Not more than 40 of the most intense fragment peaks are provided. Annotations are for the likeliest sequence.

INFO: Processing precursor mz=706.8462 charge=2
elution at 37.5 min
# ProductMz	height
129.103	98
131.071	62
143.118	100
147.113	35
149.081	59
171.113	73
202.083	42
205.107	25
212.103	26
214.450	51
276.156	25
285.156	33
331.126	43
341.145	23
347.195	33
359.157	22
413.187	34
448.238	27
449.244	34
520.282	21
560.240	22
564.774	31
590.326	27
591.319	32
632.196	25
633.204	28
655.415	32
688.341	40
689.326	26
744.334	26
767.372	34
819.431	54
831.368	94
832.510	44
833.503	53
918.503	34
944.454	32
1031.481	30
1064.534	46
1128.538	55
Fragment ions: 143.118 [a2] | 171.113 [b2] | 285.156 [b3] | 564.774 [y10++] | 744.334 [y6] | 767.372 [y7-CH4SO] | 831.368 [y7] | 944.454 [y8] | 1031.481 [y9] | 1064.534 [y10-CH4SO] | 1128.538 [y10]
Likeliest peptide: AVNPSISSTM(ox)YRA
Probability: 99%
Runners-up: n/a
Mods: oxidation on M10
Theoretical neutral mass: 1411.6766 Da
Error: +0.9 ppm
From protein: Early transcribed membrane protein 2 (PF3D7_0202500, O96128)
Protein positions: 94-106
Species: Plasmodium falciparum
Observed mass: 1411.678 Da
Probably co-isolated: SNEYVTQLNSTR [z=2] - 202.083 [b2] | 331.126 [b3] | 590.326 [y5] | 819.431 [y7] | 918.503 [y8]

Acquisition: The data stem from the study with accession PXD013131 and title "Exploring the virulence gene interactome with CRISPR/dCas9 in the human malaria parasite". The sample is from Plasmodium falciparum 3D7. Sample conditions: strain: 3D7. The proteins had been digested by trypsin. Setup: Q Exactive HF-X, HCD.